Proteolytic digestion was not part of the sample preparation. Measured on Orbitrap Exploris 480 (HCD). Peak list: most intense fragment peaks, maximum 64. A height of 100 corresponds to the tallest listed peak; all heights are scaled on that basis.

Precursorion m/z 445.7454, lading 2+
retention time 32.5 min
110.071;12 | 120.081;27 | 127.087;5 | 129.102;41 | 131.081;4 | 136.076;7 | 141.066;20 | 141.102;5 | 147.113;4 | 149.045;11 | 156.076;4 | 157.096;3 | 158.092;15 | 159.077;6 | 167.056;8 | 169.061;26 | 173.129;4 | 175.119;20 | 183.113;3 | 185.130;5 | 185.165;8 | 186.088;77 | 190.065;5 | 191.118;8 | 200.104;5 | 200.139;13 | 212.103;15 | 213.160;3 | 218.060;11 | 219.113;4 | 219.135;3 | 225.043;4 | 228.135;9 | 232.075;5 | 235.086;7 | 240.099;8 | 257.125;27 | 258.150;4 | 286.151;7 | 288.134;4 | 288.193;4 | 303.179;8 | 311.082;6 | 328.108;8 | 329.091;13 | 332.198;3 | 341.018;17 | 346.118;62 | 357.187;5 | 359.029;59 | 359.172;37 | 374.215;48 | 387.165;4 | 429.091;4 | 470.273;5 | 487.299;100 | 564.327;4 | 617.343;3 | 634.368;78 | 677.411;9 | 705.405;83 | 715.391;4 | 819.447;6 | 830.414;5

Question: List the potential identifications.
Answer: ANAFLAQR
Match confidence: confident, 99%
Close rivals: none in contention

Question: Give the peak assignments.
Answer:
* 120.081 = immonium F
* 158.092 = a2
* 169.061 = b2-NH3
* 175.119 = y1
* 185.130 = int LA
* 186.088 = b2
* 191.118 = int AF-CO
* 200.104 = int AQ
* 219.113 = int AF
* 240.099 = b3-NH3
* 257.125 = b3
* 286.151 = y2-NH3
* 303.179 = y2
* 332.198 = int AFL
* 357.187 = y3-NH3
* 374.215 = y3
* 387.165 = b4-NH3
* 470.273 = y4-NH3
* 487.299 = y4
* 617.343 = y5-NH3
* 634.368 = y5
* 705.405 = y6
* 819.447 = y7

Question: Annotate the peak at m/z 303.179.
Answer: The peak at m/z 303.179 is the ion y2, which here means the last 2 residues (QR), charge 1+.

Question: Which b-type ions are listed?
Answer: b2 and b3.